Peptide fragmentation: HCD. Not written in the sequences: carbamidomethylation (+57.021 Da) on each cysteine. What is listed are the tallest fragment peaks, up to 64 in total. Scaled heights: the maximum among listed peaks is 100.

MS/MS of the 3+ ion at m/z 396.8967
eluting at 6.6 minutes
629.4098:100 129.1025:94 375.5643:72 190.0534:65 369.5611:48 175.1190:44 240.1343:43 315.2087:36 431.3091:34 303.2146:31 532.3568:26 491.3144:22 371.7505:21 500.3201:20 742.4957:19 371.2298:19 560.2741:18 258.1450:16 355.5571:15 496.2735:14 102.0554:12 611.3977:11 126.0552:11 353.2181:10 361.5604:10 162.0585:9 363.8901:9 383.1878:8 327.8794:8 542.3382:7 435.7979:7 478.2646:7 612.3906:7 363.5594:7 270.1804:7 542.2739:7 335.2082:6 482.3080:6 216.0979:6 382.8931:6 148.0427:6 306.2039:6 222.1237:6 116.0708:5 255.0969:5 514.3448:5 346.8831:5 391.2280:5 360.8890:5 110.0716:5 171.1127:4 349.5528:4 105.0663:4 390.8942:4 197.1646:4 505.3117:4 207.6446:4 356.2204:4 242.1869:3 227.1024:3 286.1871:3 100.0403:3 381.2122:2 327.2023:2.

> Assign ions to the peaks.
629.41 is y_5 | 375.56 is parent-CH4SO^3+ | 190.05 is b_1 | 175.12 is y_1 | 240.13 is internal EK-H2O | 315.21 is y_5^2+ | 431.31 is y_3 | 303.21 is y_2 | 532.36 is y_4 | 491.31 is y_8-H2O^2+ | 371.75 is y_6^2+ | 500.32 is y_8^2+ | 742.50 is y_6 | 371.23 is internal EKL | 560.27 is b_4 | 258.15 is internal EK | 496.27 is b_4-CH4SO | 102.06 is immonium E | 611.40 is y_5-H2O | 353.22 is internal EKL-H2O | 162.06 is a_1 | 435.80 is y_7^2+ | 306.20 is y_5-H2O^2+ | 255.10 is b_2-CH4SO | 514.34 is y_4-H2O | 391.23 is parent-H2O^3+ M+1 | 390.89 is parent-H2O^3+ | 207.64 is y_3-NH3^2+ | 242.19 is internal KL | 286.19 is y_2-NH3 | 327.20 is internal PTK

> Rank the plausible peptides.
[Acetyl]-M[Oxidation]EKLPTKKR, probability 0.99

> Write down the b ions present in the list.
b1 and b4.

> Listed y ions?
y1, y2, y3, y4, y5, y6, y7 and y8.

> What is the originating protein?
Histone H1t (H1-6, P22492), residues 17 to 25.